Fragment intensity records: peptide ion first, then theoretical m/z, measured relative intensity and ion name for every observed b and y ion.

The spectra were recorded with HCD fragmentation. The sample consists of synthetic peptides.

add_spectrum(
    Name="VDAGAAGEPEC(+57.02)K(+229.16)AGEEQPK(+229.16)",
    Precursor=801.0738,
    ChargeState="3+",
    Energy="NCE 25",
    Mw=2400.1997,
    mz_array=[215.1026, 286.1397, 343.1612, 414.1983, 473.3285, 485.2354, 542.2569, 601.3871, 671.2995, 672.8980, 707.8453, 730.4297, 743.3639, 752.9133, 817.4346, 836.3959, 865.9610, 900.9172, 916.4937, 930.4823, 958.9930, 964.9465, 987.5308, 994.5116, 1030.0302, 1058.5409, 1094.0594],
    intensity_array=[2, 2, 1, 9, 17, 8, 2, 4, 20, 2, 3, 6, 2, 4, 2, 5, 100, 3, 5, 10, 52, 7, 3, 36, 6, 5, 3],
    label=["b2", "b3", "b4", "b5", "y2", "b6", "b7", "y3", "b8", "y8^2", "b12^2", "y4", "b13^2", "y9^2", "y10^2", "b15^2", "y11^2", "b16^2", "y6", "y12^2", "y13^2", "b17^2", "y7", "y14^2", "y15^2", "y16^2", "y17^2"]
)

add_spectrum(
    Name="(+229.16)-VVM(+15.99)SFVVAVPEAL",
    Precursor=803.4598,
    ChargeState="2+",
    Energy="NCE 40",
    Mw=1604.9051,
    mz_array=[132.1019, 203.1390, 329.2386, 332.1816, 428.3070, 429.2344, 575.3424, 662.3745, 809.4429, 908.5113, 1007.5797, 1078.6168],
    intensity_array=[24, 10, 43, 9, 42, 50, 27, 70, 100, 99, 40, 24],
    label=["y1", "y2", "b1", "y3", "b2", "y4", "b3", "b4", "b5", "b6", "b7", "b8"]
)

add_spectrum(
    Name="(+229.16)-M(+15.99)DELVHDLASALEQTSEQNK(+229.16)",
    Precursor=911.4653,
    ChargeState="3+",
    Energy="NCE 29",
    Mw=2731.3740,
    mz_array=[376.2757, 485.7469, 490.3187, 492.2325, 543.2604, 599.8024, 618.3773, 621.2751, 635.3210, 678.8370, 714.3555, 734.3592, 747.4199, 770.8976, 833.4276, 834.4518, 835.4189, 899.4482, 935.4995, 949.9720, 950.4841, 970.4865, 1063.5581, 1085.5134, 1192.6007, 1198.5975, 1305.6848, 1376.7219, 1463.7539, 1534.7910, 1540.7878, 1647.8751, 1762.9021],
    intensity_array=[53, 14, 27, 3, 100, 56, 33, 4, 69, 34, 24, 6, 21, 28, 41, 65, 53, 26, 64, 10, 10, 9, 46, 7, 54, 8, 30, 14, 23, 11, 6, 8, 4],
    label=["y1", "b6^2", "y2", "b2", "b7^2", "b8^2", "y3", "b3", "b9^2", "b10^2", "b11^2", "b4", "y4", "b12^2", "b5", "y5", "b13^2", "b14^2", "y6", "b15^2", "y15^2", "b6", "y7", "b7", "y8", "b8", "y9", "y10", "y11", "y12", "b12", "y13", "y14"]
)

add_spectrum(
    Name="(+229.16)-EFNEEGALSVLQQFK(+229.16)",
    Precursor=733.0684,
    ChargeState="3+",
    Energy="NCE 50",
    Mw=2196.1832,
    mz_array=[359.2128, 376.2757, 506.2812, 523.3442, 620.3242, 651.4027, 749.3668, 779.4613, 878.4093, 892.5453, 935.4308, 1006.4679, 1119.5520, 1206.5840],
    intensity_array=[71, 87, 48, 54, 81, 19, 100, 8, 41, 4, 90, 37, 4, 2],
    label=["b1", "y1", "b2", "y2", "b3", "y3", "b4", "y4", "b5", "y5", "b6", "b7", "b8", "b9"]
)

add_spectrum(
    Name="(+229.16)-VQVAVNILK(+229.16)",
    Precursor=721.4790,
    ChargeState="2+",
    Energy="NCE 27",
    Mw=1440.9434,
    mz_array=[329.2386, 376.2757, 457.2972, 489.3598, 556.3656, 602.4438, 627.4027, 716.4868, 726.4711, 815.5552, 840.5141, 886.5923, 953.5981, 985.6607, 1066.6823, 1113.7194],
    intensity_array=[100, 95, 48, 46, 50, 18, 40, 45, 39, 26, 21, 40, 24, 19, 30, 38],
    label=["b1", "y1", "b2", "y2", "b3", "y3", "b4", "y4", "b5", "y5", "b6", "y6", "b7", "y7", "b8", "y8"]
)

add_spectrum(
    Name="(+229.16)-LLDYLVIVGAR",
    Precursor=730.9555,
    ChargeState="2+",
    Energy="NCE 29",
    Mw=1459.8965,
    mz_array=[175.1190, 303.1775, 343.2543, 402.2459, 456.3383, 515.3300, 571.3653, 614.3984, 727.4825, 734.4286, 847.5127, 890.5458, 946.5811, 1005.5728, 1059.6652, 1118.6569, 1158.7335, 1215.7550, 1286.7921],
    intensity_array=[19, 4, 45, 3, 23, 4, 95, 7, 11, 14, 19, 100, 38, 29, 28, 51, 15, 7, 11],
    label=["y1", "y3", "b1", "y4", "b2", "y5", "b3", "y6", "y7", "b4", "b5", "y8", "b6", "y9", "b7", "y10", "b8", "b9", "b10"]
)

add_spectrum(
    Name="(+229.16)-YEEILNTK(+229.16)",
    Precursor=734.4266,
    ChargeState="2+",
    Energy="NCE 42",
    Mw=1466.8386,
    mz_array=[376.2757, 393.2336, 477.3234, 522.2761, 591.3663, 651.3187, 704.4504, 764.4028, 817.5345, 877.4869, 946.5771, 991.5298, 1075.6196],
    intensity_array=[25, 31, 23, 38, 26, 100, 28, 43, 11, 21, 8, 14, 9],
    label=["y1", "b1", "y2", "b2", "y3", "b3", "y4", "b4", "y5", "b5", "y6", "b6", "y7"]
)

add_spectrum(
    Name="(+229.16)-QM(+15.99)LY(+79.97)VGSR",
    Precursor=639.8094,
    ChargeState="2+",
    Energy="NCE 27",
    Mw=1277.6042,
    mz_array=[175.1190, 262.1510, 319.1725, 358.2288, 418.2408, 505.2642, 618.3483, 661.2705, 774.3546, 861.3779, 921.3900, 960.4464, 1017.4678, 1104.4998],
    intensity_array=[100, 59, 35, 77, 24, 20, 15, 17, 15, 17, 18, 24, 20, 19],
    label=["y1", "y2", "y3", "b1", "y4", "b2", "b3", "y5", "y6", "b4", "y7", "b5", "b6", "b7"]
)

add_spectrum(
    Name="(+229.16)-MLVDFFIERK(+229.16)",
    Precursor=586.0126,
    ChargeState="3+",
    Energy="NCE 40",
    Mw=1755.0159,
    mz_array=[266.6920, 361.2107, 376.2757, 387.7554, 461.2896, 474.2948, 532.3768, 534.8238, 573.3632, 592.3373, 641.8715, 688.3901, 698.4135, 835.4586, 921.5719, 982.5269, 1068.6404, 1183.6672, 1282.7357, 1395.8197],
    intensity_array=[15, 35, 55, 4, 4, 31, 4, 61, 16, 4, 5, 100, 10, 30, 7, 18, 7, 10, 5, 4],
    label=["y2^2", "b1", "y1", "y4^2", "y5^2", "b2", "y2", "y6^2", "b3", "y7^2", "y8^2", "b4", "y9^2", "b5", "y5", "b6", "y6", "y7", "y8", "y9"]
)

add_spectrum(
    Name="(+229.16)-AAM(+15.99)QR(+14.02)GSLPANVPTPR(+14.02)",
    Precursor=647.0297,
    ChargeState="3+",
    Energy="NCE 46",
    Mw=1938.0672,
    mz_array=[189.1346, 286.1874, 301.2073, 372.2444, 387.2350, 433.2481, 481.2580, 484.2878, 519.2798, 537.8000, 583.3562, 621.8450, 646.8753, 678.8664, 697.3992, 710.9046, 768.4363, 817.4552, 865.4890, 978.5731, 1065.6051, 1122.6266],
    intensity_array=[59, 25, 32, 36, 4, 3, 5, 51, 9, 9, 30, 6, 100, 11, 16, 6, 13, 4, 41, 5, 5, 12],
    label=["y1", "y2", "b1", "b2", "y3", "y8^2", "b7^2", "y4", "b3", "b8^2", "y5", "b10^2", "y12^2", "b11^2", "y6", "y13^2", "y7", "b5", "y8", "y9", "y10", "y11"]
)

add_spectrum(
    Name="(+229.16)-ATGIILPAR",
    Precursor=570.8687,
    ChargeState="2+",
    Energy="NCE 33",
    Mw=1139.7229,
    mz_array=[175.1190, 301.2073, 343.2088, 402.2550, 456.2929, 459.2765, 569.3770, 572.3605, 682.4610, 685.4446, 739.4825, 798.5287, 840.5302, 895.5814, 966.6185],
    intensity_array=[100, 45, 27, 17, 9, 14, 17, 58, 4, 78, 19, 90, 41, 3, 21],
    label=["y1", "b1", "y3", "b2", "y4", "b3", "y5", "b4", "y6", "b5", "y7", "b6", "y8", "b7", "b8"]
)